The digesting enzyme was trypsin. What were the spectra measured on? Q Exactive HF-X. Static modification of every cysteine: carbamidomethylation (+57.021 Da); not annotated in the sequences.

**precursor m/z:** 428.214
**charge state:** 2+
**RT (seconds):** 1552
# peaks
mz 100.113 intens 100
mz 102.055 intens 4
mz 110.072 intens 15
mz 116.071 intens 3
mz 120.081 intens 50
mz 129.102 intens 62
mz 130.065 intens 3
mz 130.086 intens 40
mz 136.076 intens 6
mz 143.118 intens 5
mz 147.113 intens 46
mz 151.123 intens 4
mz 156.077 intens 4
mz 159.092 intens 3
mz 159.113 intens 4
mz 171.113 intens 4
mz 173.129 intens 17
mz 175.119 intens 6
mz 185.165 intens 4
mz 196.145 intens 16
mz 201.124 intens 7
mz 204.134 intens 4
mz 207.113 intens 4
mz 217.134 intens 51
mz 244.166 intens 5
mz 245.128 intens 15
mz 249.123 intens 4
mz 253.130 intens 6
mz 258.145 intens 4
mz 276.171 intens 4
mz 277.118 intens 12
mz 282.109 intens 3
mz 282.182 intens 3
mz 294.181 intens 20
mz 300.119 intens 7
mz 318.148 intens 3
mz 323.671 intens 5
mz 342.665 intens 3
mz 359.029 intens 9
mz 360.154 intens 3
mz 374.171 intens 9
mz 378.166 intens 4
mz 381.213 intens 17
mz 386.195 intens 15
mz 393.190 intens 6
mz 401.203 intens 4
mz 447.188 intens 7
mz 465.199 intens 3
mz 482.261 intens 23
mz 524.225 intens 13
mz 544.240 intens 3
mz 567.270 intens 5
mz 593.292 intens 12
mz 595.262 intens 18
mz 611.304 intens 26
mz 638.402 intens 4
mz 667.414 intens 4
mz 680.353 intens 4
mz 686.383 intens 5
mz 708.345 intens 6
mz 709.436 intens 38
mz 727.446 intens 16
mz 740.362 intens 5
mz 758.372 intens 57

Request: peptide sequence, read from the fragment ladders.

Precursor m/z = 428.214, charge = 2+, neutral mass = 854.413 Da.

Start at 19.018 (water plus a proton) and follow the y series from the C-terminus:
y1 147.113: +128.095 = K
y2 294.181: +147.068 = F
y3 381.213: +87.032 = S
y4 482.261: +101.048 = T
y5 611.304: +129.043 = E
y6 758.372: +147.068 = F
From the end of the y ladder to the whole peptide (MH+): 97.05 = P

b ladder, read from the N-terminal end, beginning with a proton (1.007):
b2 245.128: +244.121 = a gap that may be F + P, or L/I + M (this step gives no order)
b3 374.171: +129.043 = E

Matched peptide: PFETSFK. Calculated mass: 854.417 Da.

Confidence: 99%
Fragment annotation: 102.055 (imm(E)), 120.081 (imm(F)), 129.102 (y1-H2O+), 130.086 (y1-NH3+), 147.113 (y1+), 217.134 (a2+), 245.128 (b2+), 249.123 (int(FE-CO)), 276.171 (y2-H2O+), 277.118 (int(FE)), 294.181 (y2+), 360.154 (int(FET-H2O)), 374.171 (b3+), 378.166 (int(FET)), 381.213 (y3+), 465.199 (int(FETS)), 482.261 (y4+), 544.240 (b5-H2O+), 593.292 (y5-H2O+), 611.304 (y5+), 740.362 (y6-H2O+), 758.372 (y6+)